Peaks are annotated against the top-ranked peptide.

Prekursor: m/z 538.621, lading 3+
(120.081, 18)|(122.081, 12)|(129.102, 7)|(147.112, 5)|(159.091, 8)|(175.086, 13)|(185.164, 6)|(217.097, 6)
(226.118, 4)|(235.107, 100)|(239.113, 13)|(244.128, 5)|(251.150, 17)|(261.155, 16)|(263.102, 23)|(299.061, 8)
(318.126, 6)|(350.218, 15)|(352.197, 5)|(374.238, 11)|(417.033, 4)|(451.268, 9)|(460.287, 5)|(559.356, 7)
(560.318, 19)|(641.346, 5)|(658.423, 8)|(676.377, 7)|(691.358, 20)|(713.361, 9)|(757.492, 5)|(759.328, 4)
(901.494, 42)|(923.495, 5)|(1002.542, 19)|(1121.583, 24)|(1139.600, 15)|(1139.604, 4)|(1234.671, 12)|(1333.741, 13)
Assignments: y(1) +K at 147.112, y(2) +N at 261.155, y(3) +L at 374.238, y(4) +W at 560.318, y(5) +M at 691.358, y(7) +PL at 901.494, y(8) +T at 1002.542, y(9) +H at 1139.604, y(11)^2+ +VI at 676.377, b(2) +DF at 263.102, b(6) at 713.361, b(8) +PL at 923.495, y(1)-H2O at 129.102, y(2)-NH3 at 244.128, y(9)-H2O at 1121.583, y(10)-H2O at 1234.671, y(11)-H2O at 1333.741, a(2) at 235.107, int. HT at 239.113, int. IH at 251.150, int. MW at 318.126, int. VIH at 350.218, int. IHT at 352.197, int. VIHT at 451.268, int. PLMWL at 641.346, Imm-F at 120.081, Imm-W at 159.091
Putative peptide: DFVIHTPLMWLNK - 99%
Elemental formula: C77H116N18O18S
Monoisotopic mass: 1612.8436 Da
Intensity explained: 82%
Backbone bonds with an ion: 9 of 12
Taxon: Staphylococcus aureus

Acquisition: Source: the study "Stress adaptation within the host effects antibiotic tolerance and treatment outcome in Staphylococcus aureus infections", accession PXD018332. The specimen is from Staphylococcus aureus. Recorded for this sample: extract: insoluble protein fraction, trypsin digest. Peptides were produced with trypsin as the protease. MS/MS acquired on Q Exactive.